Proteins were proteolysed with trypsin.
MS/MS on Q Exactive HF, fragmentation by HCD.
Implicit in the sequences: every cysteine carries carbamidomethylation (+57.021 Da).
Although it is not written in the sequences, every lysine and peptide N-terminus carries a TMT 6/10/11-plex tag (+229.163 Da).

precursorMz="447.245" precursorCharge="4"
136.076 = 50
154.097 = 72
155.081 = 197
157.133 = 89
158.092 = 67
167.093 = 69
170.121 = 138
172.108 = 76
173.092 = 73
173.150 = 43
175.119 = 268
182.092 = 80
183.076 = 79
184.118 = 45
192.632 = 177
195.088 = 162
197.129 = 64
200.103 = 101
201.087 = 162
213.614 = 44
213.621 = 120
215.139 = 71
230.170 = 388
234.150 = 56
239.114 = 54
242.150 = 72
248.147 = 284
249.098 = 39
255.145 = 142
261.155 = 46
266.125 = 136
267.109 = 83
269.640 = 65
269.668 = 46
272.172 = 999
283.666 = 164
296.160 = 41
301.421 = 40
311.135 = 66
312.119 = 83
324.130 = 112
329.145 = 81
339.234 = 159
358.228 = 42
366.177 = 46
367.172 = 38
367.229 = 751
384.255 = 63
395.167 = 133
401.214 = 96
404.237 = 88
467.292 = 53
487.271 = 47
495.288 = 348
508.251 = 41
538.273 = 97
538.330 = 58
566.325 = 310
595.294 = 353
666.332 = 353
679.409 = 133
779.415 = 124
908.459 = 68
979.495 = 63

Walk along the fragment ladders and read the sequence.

The precursor m/z of 447.245 at charge 4+ translates to a neutral mass of 1784.951 Da.

y series read C-terminus first; origin at water plus a proton (19.018):
y1 175.119: +156.101 = R
y2 272.172: +97.053 = P
y3 401.214: +129.042 = E
y4 538.273: +137.059 = H
y5 595.294: +57.021 = G
y6 666.332: +71.038 = A
y7 779.415: +113.083 = L/I
y8 908.459: +129.044 = E
y9 979.495: +71.036 = A
From the last y ion to the intact peptide (MH+): 806.46 = an unresolved gap

From a start of one proton (1.007), the b ions read from the N-terminal end:
b1 367.229: +366.222 = H with the terminal +229.16
b2 495.288: +128.059 = Q
b3 566.325: +71.037 = A
b4 679.409: +113.084 = L/I

Across the two ladders, b 679.409 to the complement of y 979.495: 128.06 = Q

The peptide assignment is HQALQAEIAGHEPR, for which the calculated mass is 1784.948 Da. Caveat: nothing in these steps tells L from I.

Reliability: 0.99
Interpreted peaks: y1-NH3 (158.092) | GH-CO internal (167.093) | QA-CO internal (172.108) | AE-CO internal (173.092) | y1 (175.119) | AE-H2O internal (183.076) | b1^2 (184.118) | GH internal (195.088) | QA internal (200.103) | AE internal (201.087) | tag ion (230.170) | HE-CO internal (239.114) | LQ internal (242.150) | b2^2 (248.147) | HE-H2O internal (249.098) | y2-NH3 (255.145) | AGH internal (266.125) | HE internal (267.109) | y4^2 (269.640) | y2 (272.172) | b3^2 (283.666) | QAE-H2O internal (311.135) | GHE internal (324.130) | QAE internal (329.145) | a1 (339.234) | b1 (367.229) | AGHE internal (395.167) | y3 (401.214) | b5^2 (404.237) | a2 (467.292) | b2 (495.288) | y4 (538.273) | a3 (538.330) | b3 (566.325) | y5 (595.294) | y6 (666.332) | b4 (679.409) | y7 (779.415) | y8 (908.459) | y9 (979.495)